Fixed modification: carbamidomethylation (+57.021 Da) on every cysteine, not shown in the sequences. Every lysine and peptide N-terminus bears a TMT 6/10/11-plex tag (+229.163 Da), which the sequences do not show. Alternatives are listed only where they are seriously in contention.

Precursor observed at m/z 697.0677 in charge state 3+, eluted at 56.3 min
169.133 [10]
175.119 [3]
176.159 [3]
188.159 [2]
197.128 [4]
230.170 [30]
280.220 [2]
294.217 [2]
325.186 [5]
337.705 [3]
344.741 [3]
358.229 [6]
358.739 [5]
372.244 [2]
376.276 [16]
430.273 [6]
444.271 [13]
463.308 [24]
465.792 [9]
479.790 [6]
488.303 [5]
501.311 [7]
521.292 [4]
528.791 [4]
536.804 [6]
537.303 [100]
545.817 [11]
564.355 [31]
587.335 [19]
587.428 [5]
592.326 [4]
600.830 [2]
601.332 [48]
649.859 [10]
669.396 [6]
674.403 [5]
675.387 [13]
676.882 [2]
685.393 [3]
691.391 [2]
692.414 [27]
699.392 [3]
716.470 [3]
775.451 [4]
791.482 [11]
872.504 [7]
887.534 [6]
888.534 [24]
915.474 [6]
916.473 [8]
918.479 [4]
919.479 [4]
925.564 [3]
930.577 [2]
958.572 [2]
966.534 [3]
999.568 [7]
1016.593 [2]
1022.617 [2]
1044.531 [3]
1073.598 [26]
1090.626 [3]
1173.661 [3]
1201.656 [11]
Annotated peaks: y1 +K = 376.276, y2 +S = 463.308, y3 +T = 564.355, y4 +Q = 692.414, y5 +V = 791.482, y6 +P = 888.534, y7 +Q = 1016.593, b1 +K = 587.428, b1 2+ = 294.217, b2 +E = 716.470, b2 2+ = 358.739, b4 +GN = 887.534, b4 2+ = 444.271, b5 +A = 958.572, b5 2+ = 479.790, b6 +D = 1073.598, b6 2+ = 537.303, b7 +Q = 1201.656, b7 2+ = 601.332, b8 2+ +P = 649.859, b9 2+ +V = 699.392, y4-H2O = 674.403, y4-NH3 = 675.387, y4-H2O 2+ = 337.705, y7-NH3 = 999.568, b6-NH3 2+ = 528.791, b7-H2O 2+ = 592.326, a5 = 930.577, a7 = 1173.661, precursor-NH3 3+ = 691.391, PV-CO internal = 169.133, PV internal = 197.128, QPV internal = 325.186, cleaved tag = 230.170
Suggested sequence: KEGNADQPVQTSK
Posterior probability: 99%
Modified residues: only the fixed ones | Theoretical neutral mass: 2088.1784 Da | Intensity explained: 76% | Bond coverage: 11 of 12

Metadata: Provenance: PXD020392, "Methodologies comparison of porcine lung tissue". The material is from Sus scrofa domesticus. Sample details: material: lung tissue; tmt mix: control and hydrogen sulfide inhalation lung samples; fraction: fraction 4. The proteins underwent trypsin digestion. MS2 spectra: HCD, acquired on Orbitrap Fusion Lumos.